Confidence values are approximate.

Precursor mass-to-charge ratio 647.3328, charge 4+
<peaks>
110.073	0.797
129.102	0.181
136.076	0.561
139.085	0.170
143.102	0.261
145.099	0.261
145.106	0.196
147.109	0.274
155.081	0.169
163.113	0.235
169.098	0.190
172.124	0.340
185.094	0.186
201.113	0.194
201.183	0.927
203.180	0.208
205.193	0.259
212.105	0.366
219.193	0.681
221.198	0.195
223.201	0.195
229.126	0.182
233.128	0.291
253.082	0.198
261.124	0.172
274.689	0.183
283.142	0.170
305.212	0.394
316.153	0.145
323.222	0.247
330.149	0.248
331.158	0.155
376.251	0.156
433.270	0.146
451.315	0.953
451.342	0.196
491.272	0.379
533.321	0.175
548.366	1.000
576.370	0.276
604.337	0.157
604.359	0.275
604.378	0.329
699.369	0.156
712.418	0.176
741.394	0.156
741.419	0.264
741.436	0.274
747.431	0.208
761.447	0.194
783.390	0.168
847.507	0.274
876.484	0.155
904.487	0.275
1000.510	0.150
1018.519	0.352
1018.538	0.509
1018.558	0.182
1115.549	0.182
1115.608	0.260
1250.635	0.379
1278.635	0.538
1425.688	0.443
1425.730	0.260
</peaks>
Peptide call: (+304.21)-EGLHYNPYFPGGAIAM(+15.99)PK(+304.21)
Confidence: confident
Lower-ranked matches: n/a
Elemental formula: C106[13C]14H180N28[15N]2O31S
Calculated mass: 2585.3562 Da
Precursor mass error: -20.9 ppm
Explained intensity: 40%
Cleavages seen: 9 of 17
Precursor neutral mass: 2585.302 Da
Order taken from the database: E1-G2, P7-Y8, P10-M16
Fragment matches:
548.366,y2+
451.315,y1+
110.073,H immonium
136.076,Y immonium
1278.635,b8+
305.212,whole tag
491.272,b2+
212.105,internal PGG
1018.519,b6+
576.370,a3+
604.359,b3+
904.487,b5+
741.419,b4+
1425.730,b9+
274.689,y2++
283.142,internal PGGA
699.369,y16+++
876.484,a5+
1000.510,b6-H2O+

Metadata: The sample derives from Arachis hypogaea. Experimental condition: run type: fraction series; material: shell; extract: high-pH reversed-phase peptide fraction; itraq channels: mixed treatment conditions. Cleaved with trypsin. Analysis was carried out on TripleTOF 5600.